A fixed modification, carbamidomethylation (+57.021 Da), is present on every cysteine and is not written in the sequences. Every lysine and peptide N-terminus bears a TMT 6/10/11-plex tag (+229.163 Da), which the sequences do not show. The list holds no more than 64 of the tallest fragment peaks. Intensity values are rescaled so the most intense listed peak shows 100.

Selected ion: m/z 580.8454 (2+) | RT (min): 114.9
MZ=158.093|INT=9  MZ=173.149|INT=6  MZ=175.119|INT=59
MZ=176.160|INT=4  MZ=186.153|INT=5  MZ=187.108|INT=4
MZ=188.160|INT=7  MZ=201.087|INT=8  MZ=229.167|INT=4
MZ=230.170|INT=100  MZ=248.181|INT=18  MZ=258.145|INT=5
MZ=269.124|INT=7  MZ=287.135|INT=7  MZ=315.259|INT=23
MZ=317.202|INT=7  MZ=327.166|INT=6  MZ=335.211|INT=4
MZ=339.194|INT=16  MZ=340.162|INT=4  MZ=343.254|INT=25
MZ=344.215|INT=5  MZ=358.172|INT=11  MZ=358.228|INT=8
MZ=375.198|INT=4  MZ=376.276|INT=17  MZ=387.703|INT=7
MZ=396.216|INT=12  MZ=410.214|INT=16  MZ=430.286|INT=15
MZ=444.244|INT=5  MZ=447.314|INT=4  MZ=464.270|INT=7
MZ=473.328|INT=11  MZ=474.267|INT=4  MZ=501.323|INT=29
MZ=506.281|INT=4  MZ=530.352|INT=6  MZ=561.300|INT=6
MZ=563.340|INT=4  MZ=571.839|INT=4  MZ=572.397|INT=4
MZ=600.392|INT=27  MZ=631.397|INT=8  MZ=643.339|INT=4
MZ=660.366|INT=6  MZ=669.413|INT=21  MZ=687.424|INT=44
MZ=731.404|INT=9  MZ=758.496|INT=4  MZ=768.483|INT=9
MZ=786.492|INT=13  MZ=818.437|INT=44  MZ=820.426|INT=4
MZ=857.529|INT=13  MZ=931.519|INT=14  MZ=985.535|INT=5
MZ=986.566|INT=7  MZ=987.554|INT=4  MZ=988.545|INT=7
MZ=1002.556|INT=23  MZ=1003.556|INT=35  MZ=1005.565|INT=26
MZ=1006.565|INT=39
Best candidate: ISAVSVAER (prob. 0.99)
PTMs: only the fixed ones; Backbone bonds with an ion: 8 of 8; Organism: Homo sapiens; Measured neutral mass: 1159.676 Da
Peak identities: {"y1-NH3": 158.093, "y1": 175.119, "int VS": 187.108, "int AE": 201.087, "whole tag": 230.170, "int SAV": 258.145, "y2-NH3": 287.135, "a1": 315.259, "b1": 343.254, "y3-NH3": 358.172, "y3": 375.198, "b2": 430.286, "a3": 473.328, "y4": 474.267, "b3": 501.323, "y5": 561.300, "parent-H2O++": 571.839, "a4": 572.397, "b4": 600.392, "y6-NH3": 643.339, "y6": 660.366, "b5-H2O": 669.413, "b5": 687.424, "y7": 731.404, "a6": 758.496, "b6-H2O": 768.483, "b6": 786.492, "y8": 818.437, "b7": 857.529, "b8": 986.566}

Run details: The sample was prepared from Homo sapiens. Sample details: material: lung tissue; clinical group: never-smoker lung adenocarcinoma without EGFR or ALK alteration; extract: tryptic peptides, high-pH reversed-phase fraction, global proteome; fraction: 20. Enzyme used for proteolysis: trypsin. Instrument: Q Exactive (fragmentation by HCD).